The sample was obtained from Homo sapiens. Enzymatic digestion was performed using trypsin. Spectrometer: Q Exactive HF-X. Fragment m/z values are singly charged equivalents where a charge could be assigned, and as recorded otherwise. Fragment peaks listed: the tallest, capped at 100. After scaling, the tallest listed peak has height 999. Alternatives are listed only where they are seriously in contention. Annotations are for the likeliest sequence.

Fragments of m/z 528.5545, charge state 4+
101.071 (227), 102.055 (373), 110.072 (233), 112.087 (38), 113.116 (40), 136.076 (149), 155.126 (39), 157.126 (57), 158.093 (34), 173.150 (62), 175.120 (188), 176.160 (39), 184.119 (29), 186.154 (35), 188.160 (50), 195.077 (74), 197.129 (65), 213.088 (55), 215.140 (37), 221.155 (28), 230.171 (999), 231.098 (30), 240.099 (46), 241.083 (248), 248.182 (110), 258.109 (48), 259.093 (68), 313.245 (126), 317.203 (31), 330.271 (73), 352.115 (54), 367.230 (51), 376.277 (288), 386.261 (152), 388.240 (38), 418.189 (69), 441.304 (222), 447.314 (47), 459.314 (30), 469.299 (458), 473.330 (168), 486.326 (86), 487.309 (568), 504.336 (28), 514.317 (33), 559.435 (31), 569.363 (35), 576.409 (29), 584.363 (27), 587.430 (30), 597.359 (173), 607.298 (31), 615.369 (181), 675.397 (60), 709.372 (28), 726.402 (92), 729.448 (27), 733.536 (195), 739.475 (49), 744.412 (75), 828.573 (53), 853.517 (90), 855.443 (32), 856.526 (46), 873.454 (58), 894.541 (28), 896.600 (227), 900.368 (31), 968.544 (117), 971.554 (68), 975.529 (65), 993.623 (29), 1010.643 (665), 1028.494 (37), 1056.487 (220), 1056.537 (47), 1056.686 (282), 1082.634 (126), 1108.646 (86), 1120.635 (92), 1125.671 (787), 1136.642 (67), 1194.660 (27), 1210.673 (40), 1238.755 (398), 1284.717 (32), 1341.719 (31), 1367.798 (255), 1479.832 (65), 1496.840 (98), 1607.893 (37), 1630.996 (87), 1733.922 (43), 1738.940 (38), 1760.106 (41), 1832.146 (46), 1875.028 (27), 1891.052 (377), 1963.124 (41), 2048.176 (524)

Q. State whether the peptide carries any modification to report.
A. Affirmative: a TMT 6/10/11-plex tag on K2, a TMT 6/10/11-plex tag on K10 and a TMT 6/10/11-plex tag on K11.

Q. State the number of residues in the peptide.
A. Residue count: 11.

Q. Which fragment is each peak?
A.
* 101.071 = imm. Q
* 102.055 = a1
* 136.076 = imm. Y
* 230.171 = cleaved tag
* 231.098 = int. EE-CO
* 240.099 = int. QE-H2O
* 241.083 = int. EE-H2O
* 258.109 = int. QE
* 259.093 = int. EE
* 376.277 = y1
* 459.314 = a2
* 469.299 = b2-H2O
* 486.326 = int. K[TMT6plex]Q
* 487.309 = b2
* 597.359 = b3-H2O
* 615.369 = b3
* 675.397 = y7-H2O 2+
* 726.402 = b4-H2O
* 733.536 = y2
* 744.412 = b4
* 855.443 = b5-H2O
* 873.454 = b5
* 896.600 = y3
* 993.623 = y4-NH3
* 1010.643 = y4
* 1108.646 = y5-NH3
* 1125.671 = y5
* 1238.755 = y6
* 1367.798 = y7
* 1496.840 = y8

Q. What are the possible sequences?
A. EK[TMT6plex]QEEIDNYK[TMT6plex]K[TMT6plex] - 0.99

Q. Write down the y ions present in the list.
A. y1, y2, y3, y4, y5, y6, y7 and y8.

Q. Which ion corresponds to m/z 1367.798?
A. At m/z 1367.798 the ion is y7, which denotes the last 7 residues (EIDNYKK), charge 1+.